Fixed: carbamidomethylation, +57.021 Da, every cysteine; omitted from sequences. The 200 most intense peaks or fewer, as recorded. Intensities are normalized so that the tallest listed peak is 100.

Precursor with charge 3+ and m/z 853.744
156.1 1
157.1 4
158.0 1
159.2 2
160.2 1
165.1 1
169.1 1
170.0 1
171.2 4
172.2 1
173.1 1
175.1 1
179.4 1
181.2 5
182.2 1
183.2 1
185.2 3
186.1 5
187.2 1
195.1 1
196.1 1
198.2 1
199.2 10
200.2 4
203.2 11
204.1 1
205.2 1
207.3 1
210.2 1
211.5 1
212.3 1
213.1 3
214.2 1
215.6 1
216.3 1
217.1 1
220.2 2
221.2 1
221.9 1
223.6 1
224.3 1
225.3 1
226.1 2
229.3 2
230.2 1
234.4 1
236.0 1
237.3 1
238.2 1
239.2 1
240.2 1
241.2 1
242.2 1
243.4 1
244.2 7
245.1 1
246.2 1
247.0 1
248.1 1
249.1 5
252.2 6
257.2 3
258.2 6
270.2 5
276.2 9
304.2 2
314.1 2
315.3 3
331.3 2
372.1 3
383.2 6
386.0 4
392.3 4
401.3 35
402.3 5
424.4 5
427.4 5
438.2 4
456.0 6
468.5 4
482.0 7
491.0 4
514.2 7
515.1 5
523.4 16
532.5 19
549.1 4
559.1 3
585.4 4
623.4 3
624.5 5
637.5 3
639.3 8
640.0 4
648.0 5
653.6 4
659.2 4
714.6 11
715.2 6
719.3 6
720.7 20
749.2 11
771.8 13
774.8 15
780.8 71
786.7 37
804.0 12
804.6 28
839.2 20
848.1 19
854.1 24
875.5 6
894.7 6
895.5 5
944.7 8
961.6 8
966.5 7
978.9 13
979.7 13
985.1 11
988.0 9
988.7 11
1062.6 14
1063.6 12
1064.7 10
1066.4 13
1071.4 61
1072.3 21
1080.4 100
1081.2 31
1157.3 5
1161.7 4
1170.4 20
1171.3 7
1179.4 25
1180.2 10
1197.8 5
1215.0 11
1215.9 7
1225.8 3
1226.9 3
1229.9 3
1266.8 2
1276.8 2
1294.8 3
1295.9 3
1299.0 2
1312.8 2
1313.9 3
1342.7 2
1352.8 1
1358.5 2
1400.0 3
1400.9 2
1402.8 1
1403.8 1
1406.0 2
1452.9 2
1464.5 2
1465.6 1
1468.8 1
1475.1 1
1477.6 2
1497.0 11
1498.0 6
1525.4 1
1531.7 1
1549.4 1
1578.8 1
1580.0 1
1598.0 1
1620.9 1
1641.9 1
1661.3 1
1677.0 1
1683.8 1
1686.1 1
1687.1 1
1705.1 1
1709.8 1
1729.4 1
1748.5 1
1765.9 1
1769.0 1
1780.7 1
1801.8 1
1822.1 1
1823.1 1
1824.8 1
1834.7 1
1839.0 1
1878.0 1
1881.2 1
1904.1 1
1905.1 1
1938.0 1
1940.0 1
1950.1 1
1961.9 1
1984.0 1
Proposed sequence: SPQNSHSHSTPSSSVRPNSPSPTAL
Conf.: 0.99
Elemental formula: C105H167N35O40
Share of listed intensity explained: 42%
Protein match: Serine/threonine-protein kinase tousled-like 1 (TLK1, Q9UKI8)
Residues: 170-194
Observed mass: 2558.210 Da
Specificity: one end was not made by the enzyme
Peaks accounted for: 203.2: y2; 304.2: y3; 401.3: y4; 585.4: y6; 1225.8: y12; 1400.0: y14; 1497.0: y15; 749.2: y15^2; 427.4: b4; 514.2: b5; 875.5: b8; 482.0: b9^2; 532.5: b10^2; 839.2: b16^2; 944.7: b18^2; 988.0: b19^2; 1080.4: b21^2; 720.7: b21^3; 1215.0: b24^2; 978.9: b19-H2O^2; 1071.4: b21-H2O^2; 1170.4: b23-H2O^2; 786.7: y8 or b23^3; 1179.4: b23^2 or y23-H2O^2; 848.1: parent-H2O^3; 402.3: y4 M+1; 1226.9: y12 M+1; 1400.9: y14 M+1; 1498.0: y15 M+1

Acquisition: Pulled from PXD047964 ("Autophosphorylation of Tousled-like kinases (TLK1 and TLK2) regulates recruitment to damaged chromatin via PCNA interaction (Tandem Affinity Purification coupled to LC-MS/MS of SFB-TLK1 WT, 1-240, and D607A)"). The sample was sourced from Homo sapiens. Recorded for this sample: strain: HEK293T; material: cells; treatment: tandem affinity purification with SFB-TLK1 bait; extract: streptavidin and S-protein affinity purified complexes. Proteolysis was carried out with trypsin. Data were collected on Orbitrap Fusion Lumos. Fragment masses are of low resolution, good to about 0.5 m/z.